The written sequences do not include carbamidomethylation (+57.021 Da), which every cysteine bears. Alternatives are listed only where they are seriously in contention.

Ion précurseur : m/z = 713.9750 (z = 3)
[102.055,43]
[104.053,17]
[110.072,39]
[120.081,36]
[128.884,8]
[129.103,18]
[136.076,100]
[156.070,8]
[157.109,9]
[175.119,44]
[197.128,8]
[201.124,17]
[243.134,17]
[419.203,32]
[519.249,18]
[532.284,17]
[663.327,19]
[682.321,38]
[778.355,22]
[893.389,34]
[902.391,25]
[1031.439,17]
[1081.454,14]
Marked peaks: 175.12 is y1 +R, 519.25 is y4 +NTE, 682.32 is y5 +Y, 902.39 is y7 +GY, 1031.44 is y8 +E, 419.20 is b3 +RFD, 532.28 is b4 +L, 663.33 is b5 +M, 778.36 is b6 +D, 893.39 is b7 +D, 157.11 is y1-H2O, 102.06 is immonium E, 104.05 is immonium M, 120.08 is immonium F, 136.08 is immonium Y
Peptide: RFDLMDDSEEGYYNTER, 99%
Error: +8.4 ppm
Backbone bonds with an ion: 10 of 16
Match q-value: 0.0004
Protein: Glutathione S-transferase class-mu 28 kDa isozyme (CSKR_104169, A0A3R7DB39)
Species: Clonorchis sinensis
Measured neutral mass: 2138.903 Da

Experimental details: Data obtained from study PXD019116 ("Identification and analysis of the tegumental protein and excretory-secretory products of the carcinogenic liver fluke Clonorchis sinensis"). Species listed for the study: Rattus norvegicus and Clonorchis sinensis. Sample details: time: adult stage. Digestion enzyme: trypsin. Measurements were performed with LTQ Orbitrap Elite as the instrument.